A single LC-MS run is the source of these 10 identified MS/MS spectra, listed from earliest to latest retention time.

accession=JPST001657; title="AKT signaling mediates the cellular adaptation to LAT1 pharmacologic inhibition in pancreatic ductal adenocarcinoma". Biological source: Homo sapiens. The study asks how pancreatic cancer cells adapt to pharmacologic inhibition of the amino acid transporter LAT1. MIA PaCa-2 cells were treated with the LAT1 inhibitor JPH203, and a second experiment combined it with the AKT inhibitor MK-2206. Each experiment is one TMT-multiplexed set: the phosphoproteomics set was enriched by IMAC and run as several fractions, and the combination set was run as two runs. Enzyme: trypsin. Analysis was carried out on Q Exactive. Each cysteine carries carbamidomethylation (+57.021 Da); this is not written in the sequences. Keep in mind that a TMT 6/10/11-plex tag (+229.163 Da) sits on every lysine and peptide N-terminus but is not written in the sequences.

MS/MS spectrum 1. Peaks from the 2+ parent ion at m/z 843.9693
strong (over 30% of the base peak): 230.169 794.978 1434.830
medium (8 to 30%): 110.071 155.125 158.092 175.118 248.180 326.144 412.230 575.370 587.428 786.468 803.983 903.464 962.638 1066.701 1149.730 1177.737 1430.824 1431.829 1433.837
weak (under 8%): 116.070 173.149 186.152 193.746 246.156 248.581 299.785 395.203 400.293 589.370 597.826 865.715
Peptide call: KVIYSQPS[Phospho]AR [confident, 98%]
Theoretical neutral mass: 1685.9272 Da | Matched intensity: 52% | Order not shown by the fragments: V2-Y4, S5-Q6, P7-S8
Identified fragments:
175.118 y1
246.156 y2
587.428 b1
962.638 b4
1177.737 b6
589.370 b6++
158.092 y1-NH3
412.230 y4-H3PO4
903.464 y8-H3PO4
794.978 p-H3PO4++
230.169 whole tag

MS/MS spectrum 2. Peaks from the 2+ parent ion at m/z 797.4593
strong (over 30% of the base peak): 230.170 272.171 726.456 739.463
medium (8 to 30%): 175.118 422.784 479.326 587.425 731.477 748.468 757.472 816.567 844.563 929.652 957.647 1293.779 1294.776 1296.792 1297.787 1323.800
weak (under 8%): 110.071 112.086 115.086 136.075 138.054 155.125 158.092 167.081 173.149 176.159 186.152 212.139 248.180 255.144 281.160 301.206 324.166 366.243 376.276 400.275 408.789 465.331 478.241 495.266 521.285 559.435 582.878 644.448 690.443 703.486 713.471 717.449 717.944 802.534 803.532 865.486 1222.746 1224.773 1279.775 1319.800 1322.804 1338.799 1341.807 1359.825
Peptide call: KGSLLPTS[Phospho]PR [probable, 95%] / KGSLLPT[Phospho]SPR [unlikely, 5%]
Theoretical neutral mass: 1592.9057 Da | Matched intensity: 39% | Order not shown by the fragments: P6-S8
Identified fragments under the best match:
175.118 y1
272.171 y2
587.425 b1
644.448 b2
731.477 b3
844.563 b4
957.647 b5
479.326 b5++
158.092 y1-NH3
255.144 y2-NH3
713.471 b3-H2O
1224.773 b8-H3PO4
559.435 a1
703.486 a3
816.567 a4
929.652 a5
748.468 p-H3PO4++
112.086 Imm-R-NH3
230.170 whole tag

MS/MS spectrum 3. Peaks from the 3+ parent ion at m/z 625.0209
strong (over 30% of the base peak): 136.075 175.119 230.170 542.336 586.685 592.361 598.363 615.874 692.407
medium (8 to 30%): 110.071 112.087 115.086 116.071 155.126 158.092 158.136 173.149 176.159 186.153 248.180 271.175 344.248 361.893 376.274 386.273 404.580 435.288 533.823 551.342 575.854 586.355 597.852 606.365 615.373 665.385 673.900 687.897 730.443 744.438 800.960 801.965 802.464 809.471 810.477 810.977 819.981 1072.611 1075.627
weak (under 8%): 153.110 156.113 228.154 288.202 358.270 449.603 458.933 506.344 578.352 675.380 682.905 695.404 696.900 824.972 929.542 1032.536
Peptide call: RKGS[Phospho]VDQYLLR [confident, 99%]
Theoretical neutral mass: 1872.0388 Da | Matched intensity: 46% | Order not shown by the fragments: K2-D6, Q7-L9
Identified fragments:
175.119 y1
288.202 y2
692.407 y5
386.273 b1
158.092 y1-NH3
271.175 y2-NH3
675.380 y5-NH3
1032.536 y9-H3PO4
695.404 y10-H3PO4++
435.288 b4-H3PO4++
542.336 b6-H3PO4++
606.365 b7-H3PO4++
687.897 b8-H3PO4++
744.438 b9-H3PO4++
358.270 a1
592.361 p-H3PO4+++
112.087 Imm-R-NH3
136.075 Imm-Y
230.170 whole tag

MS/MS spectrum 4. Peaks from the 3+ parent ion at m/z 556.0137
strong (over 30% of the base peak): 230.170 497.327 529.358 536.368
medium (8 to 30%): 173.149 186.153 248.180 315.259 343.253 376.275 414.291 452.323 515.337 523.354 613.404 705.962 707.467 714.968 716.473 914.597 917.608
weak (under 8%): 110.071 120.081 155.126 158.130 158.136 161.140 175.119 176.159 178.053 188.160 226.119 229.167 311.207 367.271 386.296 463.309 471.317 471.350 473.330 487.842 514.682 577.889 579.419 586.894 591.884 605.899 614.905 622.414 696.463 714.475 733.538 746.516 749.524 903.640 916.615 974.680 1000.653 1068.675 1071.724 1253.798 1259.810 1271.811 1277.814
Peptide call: LAT[Phospho]PAGLKK [confident, 99%]
Theoretical neutral mass: 1665.0199 Da | Matched intensity: 53% | Order not shown by the fragments: G6-L7
Identified fragments:
376.275 y1
733.538 y2
367.271 y2++
903.640 y4
452.323 y4++
974.680 y5
487.842 y5++
1071.724 y6
536.368 y6++
343.253 b1
414.291 b2
577.889 y7-H3PO4++
613.404 y8-H3PO4++
497.327 b3-H3PO4
315.259 a1
386.296 a2
523.354 p-H3PO4+++
226.119 internal PAG
696.463 internal PAGLK
230.170 whole tag

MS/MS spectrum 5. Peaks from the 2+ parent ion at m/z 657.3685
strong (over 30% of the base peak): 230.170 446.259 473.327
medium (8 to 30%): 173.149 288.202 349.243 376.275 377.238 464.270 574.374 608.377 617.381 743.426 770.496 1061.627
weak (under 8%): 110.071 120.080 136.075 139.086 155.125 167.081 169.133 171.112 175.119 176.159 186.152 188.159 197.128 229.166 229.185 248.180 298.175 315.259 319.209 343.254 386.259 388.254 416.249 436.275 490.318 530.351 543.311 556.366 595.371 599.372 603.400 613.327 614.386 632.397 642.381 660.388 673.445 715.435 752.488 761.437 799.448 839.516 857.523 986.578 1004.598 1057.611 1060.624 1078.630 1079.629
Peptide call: FS[Phospho]PVTPK [confident, 99%]
Theoretical neutral mass: 1312.7198 Da | Matched intensity: 62% | Order not shown by the fragments: none
Identified fragments:
376.275 y1
473.327 y2
574.374 y3
673.445 y4
770.496 y5
377.238 b1
556.366 y3-H2O
752.488 y5-H2O
839.516 y6-H3PO4
446.259 b2-H3PO4
543.311 b3-H3PO4
642.381 b4-H3PO4
743.426 b5-H3PO4
349.243 a1
608.377 p-H3PO4++
169.133 internal PV-CO
197.128 internal PV
298.175 internal PVT
120.080 Imm-F
230.170 whole tag

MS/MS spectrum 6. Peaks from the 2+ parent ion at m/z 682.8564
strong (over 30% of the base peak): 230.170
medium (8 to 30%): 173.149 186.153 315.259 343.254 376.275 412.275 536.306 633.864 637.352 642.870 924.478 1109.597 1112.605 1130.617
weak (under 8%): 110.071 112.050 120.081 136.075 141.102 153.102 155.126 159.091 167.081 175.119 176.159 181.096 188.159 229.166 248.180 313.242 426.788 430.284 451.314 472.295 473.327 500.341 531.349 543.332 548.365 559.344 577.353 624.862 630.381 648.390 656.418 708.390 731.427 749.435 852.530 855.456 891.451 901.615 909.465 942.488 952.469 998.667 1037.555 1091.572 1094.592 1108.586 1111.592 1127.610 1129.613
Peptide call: LS[Phospho]FATCK [confident, 99%]
Theoretical neutral mass: 1363.6977 Da | Matched intensity: 52% | Order not shown by the fragments: none
Identified fragments:
376.275 y1
536.306 y2
637.352 y3
708.390 y4
855.456 y5
343.254 b1
924.478 y6-H3PO4
412.275 b2-H3PO4
559.344 b3-H3PO4
630.381 b4-H3PO4
731.427 b5-H3PO4
891.451 b6-H3PO4
315.259 a1
633.864 p-H3PO4++
120.081 Imm-F
230.170 whole tag

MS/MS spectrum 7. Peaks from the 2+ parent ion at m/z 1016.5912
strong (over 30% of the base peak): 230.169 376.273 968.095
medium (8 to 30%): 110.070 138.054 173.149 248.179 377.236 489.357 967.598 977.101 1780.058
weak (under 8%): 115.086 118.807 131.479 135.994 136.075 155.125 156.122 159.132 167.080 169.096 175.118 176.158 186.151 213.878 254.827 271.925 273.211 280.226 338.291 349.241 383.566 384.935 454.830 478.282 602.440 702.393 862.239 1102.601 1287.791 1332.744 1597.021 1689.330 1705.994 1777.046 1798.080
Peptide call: FTGLS[Phospho]KEELLK [probable, 95%]
Theoretical neutral mass: 2031.1626 Da | Matched intensity: 38% | Order not shown by the fragments: G3-E8
Identified fragments:
376.273 y1
489.357 y2
602.440 y3
377.236 b1
478.282 b2
1332.744 b8-H3PO4
349.241 a1
967.598 p-H3PO4++
230.169 whole tag

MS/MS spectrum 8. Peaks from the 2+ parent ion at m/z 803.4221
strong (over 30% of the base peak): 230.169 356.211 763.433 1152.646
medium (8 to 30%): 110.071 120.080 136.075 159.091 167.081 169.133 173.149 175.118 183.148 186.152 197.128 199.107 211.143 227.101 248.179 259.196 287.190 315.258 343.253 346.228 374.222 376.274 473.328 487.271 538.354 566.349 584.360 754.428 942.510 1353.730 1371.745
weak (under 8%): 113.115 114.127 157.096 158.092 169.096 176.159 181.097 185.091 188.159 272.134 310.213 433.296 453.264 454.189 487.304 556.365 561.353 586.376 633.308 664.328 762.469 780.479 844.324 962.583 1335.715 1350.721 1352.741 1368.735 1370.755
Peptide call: GS[Phospho]PLPVLSWANR [confident, 99%]
Theoretical neutral mass: 1604.8279 Da | Matched intensity: 46% | Order not shown by the fragments: P3-L4, P5-L7, S8-N11
Identified fragments:
175.118 y1
633.308 y5
942.510 y8
1152.646 y10
287.190 b1
454.189 b2
664.328 b4
158.092 y1-NH3
272.134 y2-NH3
356.211 b2-H3PO4
453.264 b3-H3PO4
566.349 b4-H3PO4
762.469 b6-H3PO4
962.583 b8-H3PO4
259.196 a1
754.428 p-H3PO4++
310.213 internal LPV
159.091 Imm-W
230.169 whole tag

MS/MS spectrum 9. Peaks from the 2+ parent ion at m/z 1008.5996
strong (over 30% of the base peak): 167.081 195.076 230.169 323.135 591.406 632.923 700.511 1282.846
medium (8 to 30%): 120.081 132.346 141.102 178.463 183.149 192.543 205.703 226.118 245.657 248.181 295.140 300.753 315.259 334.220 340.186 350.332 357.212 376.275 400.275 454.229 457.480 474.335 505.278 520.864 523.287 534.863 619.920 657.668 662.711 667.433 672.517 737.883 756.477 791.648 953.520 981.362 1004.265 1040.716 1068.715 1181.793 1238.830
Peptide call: IKPTGLLTIPS[Phospho]PQI [probable, 85%] / none of these [unlikely, 15%]
Theoretical neutral mass: 2015.1838 Da | Matched intensity: 34% | Order not shown by the fragments: I1-K2, P3-L6, I9-S11, P12-I14
Identified fragments:
357.212 y3
700.511 b2
1068.715 b6
1181.793 b7
591.406 b7++
1282.846 b8
340.186 y3-NH3
523.287 y5-H3PO4
632.923 b8-H2O++
315.259 a1
672.517 a2
1040.716 a6
230.169 whole tag

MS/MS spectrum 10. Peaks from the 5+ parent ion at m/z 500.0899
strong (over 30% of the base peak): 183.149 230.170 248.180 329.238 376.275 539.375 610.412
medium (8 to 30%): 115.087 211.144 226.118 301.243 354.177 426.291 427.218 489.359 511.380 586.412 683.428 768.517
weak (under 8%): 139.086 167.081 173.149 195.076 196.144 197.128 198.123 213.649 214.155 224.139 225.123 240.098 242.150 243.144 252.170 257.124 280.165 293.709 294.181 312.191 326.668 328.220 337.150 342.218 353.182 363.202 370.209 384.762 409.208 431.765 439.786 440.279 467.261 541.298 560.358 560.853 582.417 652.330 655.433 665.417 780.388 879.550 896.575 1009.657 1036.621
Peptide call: VPLAPITDPQQLQLS[Phospho]PLK [confident, 99%]
Theoretical neutral mass: 2495.4170 Da | Matched intensity: 70% | Order not shown by the fragments: P5-D8, P9-S15
Identified fragments:
376.275 y1
489.359 y2
586.412 y3
293.709 y3++
329.238 b1
426.291 b2
539.375 b3
610.412 b4
1036.621 b8
655.433 y4-H3PO4
328.220 y4-H3PO4++
768.517 y5-H3PO4
384.762 y5-H3PO4++
896.575 y6-H3PO4
1009.657 y7-H3PO4
301.243 a1
511.380 a3
582.417 a4
183.149 internal PL-CO
198.123 internal PQ-CO
211.144 internal PL
214.155 internal QL-CO
226.118 internal PQ
242.150 internal QL
257.124 internal QQ
294.181 internal PIT-H2O
312.191 internal PIT
354.177 internal PQQ
370.209 internal QQL
427.218 internal PITD
467.261 internal PQQL
652.330 internal PITDPQ
230.170 whole tag